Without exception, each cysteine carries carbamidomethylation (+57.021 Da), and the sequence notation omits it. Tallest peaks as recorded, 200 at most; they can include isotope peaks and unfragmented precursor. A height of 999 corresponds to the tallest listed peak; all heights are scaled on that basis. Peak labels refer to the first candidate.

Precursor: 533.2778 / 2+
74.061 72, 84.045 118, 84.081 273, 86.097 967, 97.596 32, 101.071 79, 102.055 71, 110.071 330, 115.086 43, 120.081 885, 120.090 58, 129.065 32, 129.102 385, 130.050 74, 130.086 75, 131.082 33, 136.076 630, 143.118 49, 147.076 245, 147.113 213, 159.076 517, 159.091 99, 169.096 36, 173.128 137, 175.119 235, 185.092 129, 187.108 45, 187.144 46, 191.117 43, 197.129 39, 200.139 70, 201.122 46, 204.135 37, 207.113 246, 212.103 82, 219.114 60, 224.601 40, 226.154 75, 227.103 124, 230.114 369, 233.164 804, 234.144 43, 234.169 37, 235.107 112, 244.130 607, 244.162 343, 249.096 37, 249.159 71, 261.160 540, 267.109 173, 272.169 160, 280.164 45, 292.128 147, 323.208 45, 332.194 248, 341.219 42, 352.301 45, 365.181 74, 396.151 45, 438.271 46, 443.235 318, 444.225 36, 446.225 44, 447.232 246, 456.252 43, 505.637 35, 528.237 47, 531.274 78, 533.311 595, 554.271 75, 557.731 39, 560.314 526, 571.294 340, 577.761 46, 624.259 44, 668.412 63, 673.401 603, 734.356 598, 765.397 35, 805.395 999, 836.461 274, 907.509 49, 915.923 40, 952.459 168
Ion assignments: 84.045 (immonium Q-NH3); 86.097 (immonium L/I); 101.071 (immonium Q); 120.081 (immonium F); 136.076 (immonium Y); 175.119 (y1); 191.117 (int. FA-CO); 207.113 (int. AY-CO); 212.103 (int. NP); 219.114 (int. FA); 233.164 (a2); 234.169 (a2 isotope); 235.107 (int. AY); 261.160 (b2); 272.169 (y2); 292.128 (int. YQ); 332.194 (b3); 443.235 (y4); 554.271 (y5-NH3); 571.294 (y5); 734.356 (y6); 805.395 (y7); 952.459 (y8)
Best candidate: LFAYQGNPR (99%)
Modifications: none | Theoretical neutral mass: 1064.5403 Da | Precursor mass error: +0.7 ppm | Bond coverage: 7 of 8 | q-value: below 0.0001 | Protein match: Elongation factor 1-gamma (BJF96_g5925, A0A2J8CL00) | Order not fixed by the main ion series: G6-N7

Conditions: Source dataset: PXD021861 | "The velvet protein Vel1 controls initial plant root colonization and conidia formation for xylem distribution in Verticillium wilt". Biological source: Verticillium dahliae JR2. Recorded for this sample: strain: JR2; material: mycelium; medium: potato dextrose medium; time: 72 h growth; extract: GFP-Trap affinity pull-down. Digested with trypsin. Note that the instrument was Q Exactive HF. Fragments with a clear isotope pattern were recalculated as singly charged ions.